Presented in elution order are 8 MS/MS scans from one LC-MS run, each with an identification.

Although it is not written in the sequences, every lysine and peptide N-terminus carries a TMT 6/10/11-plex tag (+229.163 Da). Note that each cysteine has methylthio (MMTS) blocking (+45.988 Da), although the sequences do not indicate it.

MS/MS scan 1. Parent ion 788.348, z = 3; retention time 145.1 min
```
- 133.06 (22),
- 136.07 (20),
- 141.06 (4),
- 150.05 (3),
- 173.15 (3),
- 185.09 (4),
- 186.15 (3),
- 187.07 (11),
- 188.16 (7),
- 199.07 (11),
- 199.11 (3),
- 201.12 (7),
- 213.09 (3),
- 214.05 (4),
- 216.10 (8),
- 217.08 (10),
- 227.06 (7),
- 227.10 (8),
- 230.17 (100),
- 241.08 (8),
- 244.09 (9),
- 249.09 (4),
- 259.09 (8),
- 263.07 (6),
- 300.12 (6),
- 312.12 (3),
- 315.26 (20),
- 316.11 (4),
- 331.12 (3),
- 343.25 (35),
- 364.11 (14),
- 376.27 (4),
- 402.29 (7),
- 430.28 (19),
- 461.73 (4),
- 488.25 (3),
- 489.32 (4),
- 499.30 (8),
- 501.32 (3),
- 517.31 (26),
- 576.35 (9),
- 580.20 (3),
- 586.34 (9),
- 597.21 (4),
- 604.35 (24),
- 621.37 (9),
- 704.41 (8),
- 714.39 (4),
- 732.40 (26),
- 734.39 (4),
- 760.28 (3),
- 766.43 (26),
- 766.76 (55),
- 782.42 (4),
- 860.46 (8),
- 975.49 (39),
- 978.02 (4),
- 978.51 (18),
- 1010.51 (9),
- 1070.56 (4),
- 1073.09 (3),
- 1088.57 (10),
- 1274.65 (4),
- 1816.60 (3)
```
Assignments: 133.06 = y1, 597.21 = y5, 760.28 = y6, 343.25 = b1, 430.28 = b2, 517.31 = b3, 604.35 = b4, 732.40 = b5, 860.46 = b6, 975.49 = b7, 1088.57 = b8, 1274.65 = b10, 216.10 = y2-H2O, 217.08 = y2-NH3, 331.12 = y3-H2O, 499.30 = b3-H2O, 586.34 = b4-H2O, 714.39 = b5-H2O, 1070.56 = b8-H2O, 315.26 = a1, 402.29 = a2, 489.32 = a3, 576.35 = a4, 704.41 = a5, 187.07 = internal GE, 241.08 = internal EE-H2O, 244.09 = internal QD, 249.09 = internal TM[+15.9949], 259.09 = internal EE, 263.07 = internal M[+15.9949]D, 316.11 = internal GEE, 364.11 = internal TM[+15.9949]D, 136.07 = imm Y, 230.17 = tag ion
Top candidate: LSSSQQDLGEEEAYTM[+15.9949]DTN (confidence 99%)
Formula: C93[13C]4H152N23[15N]O42S
Calculated monoisotopic mass: 2362.0321 Da

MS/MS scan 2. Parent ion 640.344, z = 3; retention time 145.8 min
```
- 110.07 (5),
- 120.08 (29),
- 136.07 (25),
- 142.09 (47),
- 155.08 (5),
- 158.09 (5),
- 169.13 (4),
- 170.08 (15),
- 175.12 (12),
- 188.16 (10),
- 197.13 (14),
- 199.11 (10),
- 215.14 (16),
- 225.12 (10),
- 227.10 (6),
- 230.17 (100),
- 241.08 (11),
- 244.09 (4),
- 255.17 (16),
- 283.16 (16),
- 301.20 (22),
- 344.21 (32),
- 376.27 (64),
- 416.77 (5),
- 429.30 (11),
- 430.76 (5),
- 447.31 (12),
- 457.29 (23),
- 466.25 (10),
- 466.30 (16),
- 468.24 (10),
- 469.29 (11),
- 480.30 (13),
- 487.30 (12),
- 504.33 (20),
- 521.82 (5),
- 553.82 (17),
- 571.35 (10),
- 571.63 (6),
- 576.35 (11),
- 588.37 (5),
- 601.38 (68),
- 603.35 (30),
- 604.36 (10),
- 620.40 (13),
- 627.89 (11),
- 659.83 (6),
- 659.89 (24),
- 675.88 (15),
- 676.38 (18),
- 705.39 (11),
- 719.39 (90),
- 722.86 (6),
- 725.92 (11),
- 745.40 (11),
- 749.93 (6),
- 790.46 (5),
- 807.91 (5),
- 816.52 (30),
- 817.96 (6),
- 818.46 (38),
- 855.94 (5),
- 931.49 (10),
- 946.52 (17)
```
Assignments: 376.27 = y1, 504.33 = y2, 601.38 = y3, 301.20 = y3^2, 344.21 = b1, 457.29 = b2, 604.36 = b3, 719.39 = b4, 818.46 = b5, 946.52 = b6, 487.30 = y2-NH3, 722.86 = y10-H2O^2, 429.30 = a2, 790.46 = a5, 120.08 = imm F, 230.17 = tag ion
Top candidate: NLFDVQENEPQK (confidence 99%)
Formula: C79[13C]8H137N19[15N]2O27
Calculated monoisotopic mass: 1918.0202 Da
Protein match: Voltage-dependent calcium channel subunit alpha-2/delta-2 (Cacna2d2, Q8CFG6)

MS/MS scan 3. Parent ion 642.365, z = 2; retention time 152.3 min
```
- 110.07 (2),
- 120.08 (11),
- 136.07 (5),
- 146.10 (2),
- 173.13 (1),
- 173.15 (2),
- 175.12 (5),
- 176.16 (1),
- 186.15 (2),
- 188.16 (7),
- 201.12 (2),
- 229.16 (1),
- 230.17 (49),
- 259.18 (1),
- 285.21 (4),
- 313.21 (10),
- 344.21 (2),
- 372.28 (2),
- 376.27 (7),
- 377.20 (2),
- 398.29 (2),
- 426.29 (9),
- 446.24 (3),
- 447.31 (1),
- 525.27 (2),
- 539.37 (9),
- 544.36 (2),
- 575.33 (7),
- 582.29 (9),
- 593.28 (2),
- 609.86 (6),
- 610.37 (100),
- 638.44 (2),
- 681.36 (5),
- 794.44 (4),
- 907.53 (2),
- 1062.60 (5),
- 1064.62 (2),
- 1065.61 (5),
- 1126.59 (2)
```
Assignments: 376.27 = y1, 525.27 = y2, 582.29 = y3, 681.36 = y4, 794.44 = y5, 907.53 = y6, 377.20 = b1, 426.29 = b2-CH4SO, 539.37 = b3-CH4SO, 638.44 = b4-CH4SO, 610.37 = p-CH4SO^2, 230.17 = tag ion
Top candidate: M[+15.9949]LLVGCK (confidence 90%)
Formula: C50[13C]8H104N10[15N]2O13S3
Calculated monoisotopic mass: 1282.7217 Da

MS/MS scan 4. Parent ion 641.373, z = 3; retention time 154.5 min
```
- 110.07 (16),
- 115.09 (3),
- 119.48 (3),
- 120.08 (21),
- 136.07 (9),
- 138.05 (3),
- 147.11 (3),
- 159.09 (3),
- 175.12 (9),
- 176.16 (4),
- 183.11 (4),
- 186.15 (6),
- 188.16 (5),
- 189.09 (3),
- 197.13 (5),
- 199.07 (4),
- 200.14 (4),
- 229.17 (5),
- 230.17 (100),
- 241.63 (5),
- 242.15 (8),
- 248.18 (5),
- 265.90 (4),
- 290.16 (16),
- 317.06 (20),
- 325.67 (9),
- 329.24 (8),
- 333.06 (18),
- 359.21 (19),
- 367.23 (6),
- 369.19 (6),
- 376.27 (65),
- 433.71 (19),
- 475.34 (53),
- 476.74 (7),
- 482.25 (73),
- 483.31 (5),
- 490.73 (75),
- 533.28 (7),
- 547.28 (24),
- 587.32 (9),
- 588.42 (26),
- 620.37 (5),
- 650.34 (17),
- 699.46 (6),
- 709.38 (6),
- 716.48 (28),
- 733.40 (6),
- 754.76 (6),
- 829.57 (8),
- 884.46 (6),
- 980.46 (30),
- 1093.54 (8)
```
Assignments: 376.27 = y1, 475.34 = y2, 588.42 = y3, 716.48 = y4, 829.57 = y5, 367.23 = b1, 482.25 = b2, 241.63 = b2^2, 290.16 = b3^2, 650.34 = b4, 325.67 = b4^2, 369.19 = b5^2, 433.71 = b6^2, 980.46 = b7, 490.73 = b7^2, 1093.54 = b8, 547.28 = b8^2, 699.46 = y4-NH3, 242.15 = internal LQ, 110.07 = imm H, 230.17 = tag ion
Top candidate: HDPASENILQLVK (confidence 99%)
Formula: C80[13C]8H146N20[15N]2O25
Calculated monoisotopic mass: 1921.1039 Da
Protein match: Serine/threonine-protein kinase D1 (Prkd1, Q9WTQ1)

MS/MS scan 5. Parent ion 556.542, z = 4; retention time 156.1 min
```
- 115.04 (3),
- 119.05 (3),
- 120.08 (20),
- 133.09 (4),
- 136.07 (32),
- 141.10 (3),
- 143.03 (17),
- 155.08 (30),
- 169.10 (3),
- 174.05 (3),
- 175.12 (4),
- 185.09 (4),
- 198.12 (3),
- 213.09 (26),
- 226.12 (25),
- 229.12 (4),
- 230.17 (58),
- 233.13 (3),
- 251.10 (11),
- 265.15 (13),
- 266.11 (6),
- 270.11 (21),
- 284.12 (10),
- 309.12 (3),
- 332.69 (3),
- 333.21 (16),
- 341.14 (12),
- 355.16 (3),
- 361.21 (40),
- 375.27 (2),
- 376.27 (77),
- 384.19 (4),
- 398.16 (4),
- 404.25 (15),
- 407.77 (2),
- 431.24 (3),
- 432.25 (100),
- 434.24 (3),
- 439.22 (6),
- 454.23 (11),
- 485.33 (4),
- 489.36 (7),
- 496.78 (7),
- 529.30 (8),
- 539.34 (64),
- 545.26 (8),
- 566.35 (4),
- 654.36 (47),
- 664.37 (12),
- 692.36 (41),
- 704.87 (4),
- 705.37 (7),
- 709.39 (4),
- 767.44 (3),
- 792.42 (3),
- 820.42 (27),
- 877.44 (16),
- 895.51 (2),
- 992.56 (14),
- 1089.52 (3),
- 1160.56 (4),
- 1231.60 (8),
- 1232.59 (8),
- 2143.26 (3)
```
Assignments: 376.27 = y1, 539.34 = y2, 654.36 = y3, 767.44 = y4, 895.51 = y6, 992.56 = y7, 496.78 = y7^2, 361.21 = b1, 432.25 = b2, 529.30 = b3, 692.36 = b4, 820.42 = b5, 877.44 = b6, 1089.52 = b8, 1160.56 = b9, 1231.60 = b10, 333.21 = a1, 404.25 = a2, 664.37 = a4, 792.42 = a5, 141.10 = internal AP-CO, 155.08 = internal GP, 169.10 = internal AP, 185.09 = internal PD-CO, 213.09 = internal PD, 226.12 = internal APG, 229.12 = internal LD, 270.11 = internal GPD, 284.12 = internal PDA, 341.14 = internal GPDA, 355.16 = internal PDAA, 398.16 = internal QGPD, 454.23 = internal PGALD, 136.07 = imm Y, 230.17 = tag ion, 1232.59 = b10 13C
Top candidate: MAPYQGPDAAPGALDYK (confidence 99%)
Formula: C95[13C]8H157N21[15N]2O29S
Calculated monoisotopic mass: 2222.1447 Da

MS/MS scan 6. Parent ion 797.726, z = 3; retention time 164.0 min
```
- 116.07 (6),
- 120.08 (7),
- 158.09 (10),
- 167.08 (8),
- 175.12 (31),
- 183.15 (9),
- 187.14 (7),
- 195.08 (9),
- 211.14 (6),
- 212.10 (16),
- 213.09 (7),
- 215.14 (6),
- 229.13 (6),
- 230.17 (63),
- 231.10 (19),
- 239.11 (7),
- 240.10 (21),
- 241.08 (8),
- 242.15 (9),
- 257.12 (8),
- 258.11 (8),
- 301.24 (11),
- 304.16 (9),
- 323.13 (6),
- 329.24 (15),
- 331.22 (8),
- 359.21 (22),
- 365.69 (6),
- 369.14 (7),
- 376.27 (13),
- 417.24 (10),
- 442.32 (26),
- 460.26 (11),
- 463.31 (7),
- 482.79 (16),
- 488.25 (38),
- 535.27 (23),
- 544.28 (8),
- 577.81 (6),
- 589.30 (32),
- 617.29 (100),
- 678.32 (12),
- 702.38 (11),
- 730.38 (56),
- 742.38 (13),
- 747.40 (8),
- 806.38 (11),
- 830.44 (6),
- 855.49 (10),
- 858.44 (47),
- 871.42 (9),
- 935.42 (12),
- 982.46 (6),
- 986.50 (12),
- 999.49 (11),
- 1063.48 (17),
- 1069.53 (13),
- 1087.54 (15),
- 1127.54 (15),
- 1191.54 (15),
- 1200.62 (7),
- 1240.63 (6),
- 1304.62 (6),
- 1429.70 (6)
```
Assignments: 175.12 = y1, 304.16 = y2, 417.24 = y3, 678.32 = y5, 806.38 = y6, 935.42 = y7, 1063.48 = y8, 1191.54 = y9, 1304.62 = y10, 359.21 = b1, 488.25 = b2, 617.29 = b3, 730.38 = b4, 858.44 = b5, 986.50 = b6, 1087.54 = b7, 1200.62 = b8, 158.09 = y1-NH3, 742.38 = y6-CH4SO, 871.42 = y7-CH4SO, 999.49 = y8-CH4SO, 1127.54 = y9-CH4SO, 1240.63 = y10-CH4SO, 1069.53 = b7-H2O, 331.22 = a1, 460.26 = a2, 589.30 = a3, 702.38 = a4, 830.44 = a5, 187.14 = internal TL-CO, 215.14 = internal TL, 229.13 = internal QQ-CO, 240.10 = internal QE-H2O, 242.15 = internal LQ, 257.12 = internal QQ, 258.11 = internal QE, 230.17 = tag ion
Top candidate: EEELQQTLQQEQNM[+15.9949]LER (confidence 99%)
Formula: C95[13C]4H164N27[15N]O38S
Calculated monoisotopic mass: 2390.1587 Da
Protein match: Plectin (Plec, P30427)

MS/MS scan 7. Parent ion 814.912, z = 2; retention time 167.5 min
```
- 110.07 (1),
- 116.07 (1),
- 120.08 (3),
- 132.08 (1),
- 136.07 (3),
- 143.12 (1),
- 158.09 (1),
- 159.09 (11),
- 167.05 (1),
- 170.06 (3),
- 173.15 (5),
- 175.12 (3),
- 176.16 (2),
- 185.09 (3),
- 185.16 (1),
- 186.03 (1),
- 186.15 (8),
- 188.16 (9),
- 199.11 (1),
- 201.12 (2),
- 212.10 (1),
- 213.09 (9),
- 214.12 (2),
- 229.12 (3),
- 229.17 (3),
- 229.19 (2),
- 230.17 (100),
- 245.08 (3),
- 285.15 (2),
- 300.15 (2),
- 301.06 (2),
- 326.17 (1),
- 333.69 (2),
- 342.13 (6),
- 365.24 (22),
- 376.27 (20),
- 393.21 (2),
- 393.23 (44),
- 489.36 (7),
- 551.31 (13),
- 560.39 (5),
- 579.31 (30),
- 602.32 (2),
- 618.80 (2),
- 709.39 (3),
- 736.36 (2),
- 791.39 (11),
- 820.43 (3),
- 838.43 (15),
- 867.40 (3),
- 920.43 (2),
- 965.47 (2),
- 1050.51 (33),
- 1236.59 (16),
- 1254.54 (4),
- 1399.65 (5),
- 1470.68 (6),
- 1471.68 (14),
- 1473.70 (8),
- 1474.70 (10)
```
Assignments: 376.27 = y1, 489.36 = y2, 560.39 = y3, 709.39 = y4, 838.43 = y5, 1050.51 = y7, 1236.59 = y8, 618.80 = y8^2, 393.23 = b1, 579.31 = b2, 791.39 = b4, 920.43 = b5, 820.43 = y5-H2O, 365.24 = a1, 551.31 = a2, 185.09 = internal PD-CO, 213.09 = internal PD, 245.08 = internal DE, 342.13 = internal PDE, 136.07 = imm Y, 159.09 = imm W, 230.17 = tag ion
Top candidate: YWPDECALK (confidence 99%)
Formula: C69[13C]8H115N13[15N]2O19S2
Calculated monoisotopic mass: 1627.8144 Da

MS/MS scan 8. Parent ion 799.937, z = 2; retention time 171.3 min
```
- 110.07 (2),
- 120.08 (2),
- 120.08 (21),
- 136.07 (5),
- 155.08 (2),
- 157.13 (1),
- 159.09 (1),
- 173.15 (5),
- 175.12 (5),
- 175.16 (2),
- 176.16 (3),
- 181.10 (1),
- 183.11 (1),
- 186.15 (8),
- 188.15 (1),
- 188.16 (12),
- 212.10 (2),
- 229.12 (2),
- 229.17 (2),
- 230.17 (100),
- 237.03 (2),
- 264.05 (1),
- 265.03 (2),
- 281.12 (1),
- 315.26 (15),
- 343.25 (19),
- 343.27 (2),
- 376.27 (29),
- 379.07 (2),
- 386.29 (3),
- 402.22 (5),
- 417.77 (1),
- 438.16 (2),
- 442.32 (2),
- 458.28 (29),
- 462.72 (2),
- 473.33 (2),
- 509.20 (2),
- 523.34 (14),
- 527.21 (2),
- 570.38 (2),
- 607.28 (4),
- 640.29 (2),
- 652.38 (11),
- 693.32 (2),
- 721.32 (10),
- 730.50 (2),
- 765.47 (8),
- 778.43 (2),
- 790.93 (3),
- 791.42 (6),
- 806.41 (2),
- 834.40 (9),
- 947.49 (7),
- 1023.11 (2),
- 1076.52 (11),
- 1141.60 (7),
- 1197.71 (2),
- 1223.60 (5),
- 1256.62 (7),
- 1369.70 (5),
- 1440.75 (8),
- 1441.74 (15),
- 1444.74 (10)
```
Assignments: 376.27 = y1, 523.34 = y2, 652.38 = y3, 765.47 = y4, 1141.60 = y7, 1256.62 = y8, 343.25 = b1, 458.28 = b2, 607.28 = b3, 721.32 = b4, 834.40 = b5, 947.49 = b6, 1076.52 = b7, 1223.60 = b8, 315.26 = a1, 693.32 = a4, 806.41 = a5, 790.93 = p-H2O^2, 791.42 = p-NH3^2, 237.03 = internal DC-CO, 264.05 = internal CN, 265.03 = internal DC, 379.07 = internal DCN, 120.08 = imm F, 230.17 = tag ion
Top candidate: IDCNLLEFK (confidence 99%)
Formula: C66[13C]8H121N13[15N]2O19S2
Calculated monoisotopic mass: 1597.8614 Da

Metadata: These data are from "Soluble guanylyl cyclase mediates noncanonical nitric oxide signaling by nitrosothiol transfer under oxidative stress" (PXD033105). Organisms in this study: Mus musculus and Rattus norvegicus. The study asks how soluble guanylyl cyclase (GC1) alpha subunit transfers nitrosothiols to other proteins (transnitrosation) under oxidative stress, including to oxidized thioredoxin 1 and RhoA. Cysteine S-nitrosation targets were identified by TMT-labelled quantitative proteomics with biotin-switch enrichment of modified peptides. Proteolysis was carried out with trypsin. The data come from Q Exactive HF.